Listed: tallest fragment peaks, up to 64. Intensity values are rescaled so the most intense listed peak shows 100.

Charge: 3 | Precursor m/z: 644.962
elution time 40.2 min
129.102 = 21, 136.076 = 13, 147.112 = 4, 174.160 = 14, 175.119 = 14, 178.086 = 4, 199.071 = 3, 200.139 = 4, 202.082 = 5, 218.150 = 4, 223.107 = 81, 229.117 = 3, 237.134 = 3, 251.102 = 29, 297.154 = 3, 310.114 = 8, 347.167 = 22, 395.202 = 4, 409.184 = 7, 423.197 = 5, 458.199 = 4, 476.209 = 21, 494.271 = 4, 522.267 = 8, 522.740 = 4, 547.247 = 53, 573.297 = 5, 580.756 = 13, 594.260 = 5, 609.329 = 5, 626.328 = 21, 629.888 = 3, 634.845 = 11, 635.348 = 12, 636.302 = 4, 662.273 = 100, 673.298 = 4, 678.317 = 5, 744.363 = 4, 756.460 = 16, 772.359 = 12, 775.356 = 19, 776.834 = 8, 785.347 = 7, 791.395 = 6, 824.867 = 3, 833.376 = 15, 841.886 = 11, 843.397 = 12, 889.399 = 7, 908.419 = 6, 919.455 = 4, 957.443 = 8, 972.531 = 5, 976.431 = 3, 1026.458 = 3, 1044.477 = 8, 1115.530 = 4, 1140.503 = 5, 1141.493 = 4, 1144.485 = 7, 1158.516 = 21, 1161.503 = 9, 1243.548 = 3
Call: SYLGDHVANSNIDAEGDR (confidence 99%)
Modified residues: none | Chemical formula: C79H121N25O32 | Calculated monoisotopic mass: 1931.8609 Da | Bonds covered: 13 of 17 | Residues whose order the peaks leave open: S1-Y2, G4-H6, G16-D17
Marked peaks:
mz,ion
136.076,Imm-Y
175.119,y1
202.082,internal NS
223.107,a2
229.117,internal ID
237.134,internal HV
251.102,b2
310.114,internal GDH
347.167,y3
409.184,internal GDHV
423.197,internal LGDH
458.199,y4-H2O
476.209,y4
522.740,b10 2+
547.247,y5
636.302,b12 2+
662.273,y6
673.298,b6
744.363,a7
772.359,b7
775.356,y7
776.834,y15-NH3 2+
785.347,y15 2+
833.376,y16-NH3 2+
841.886,y16 2+
843.397,b8
889.399,y8
957.443,b9
976.431,y9
1026.458,b10-H2O
1044.477,b10
1140.503,b11-H2O
1141.493,b11-NH3
1144.485,y11-NH3
1158.516,b11
1161.503,y11
1243.548,y12-NH3

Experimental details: Proteins were cut into peptides with trypsin. Spectra from Q Exactive HF.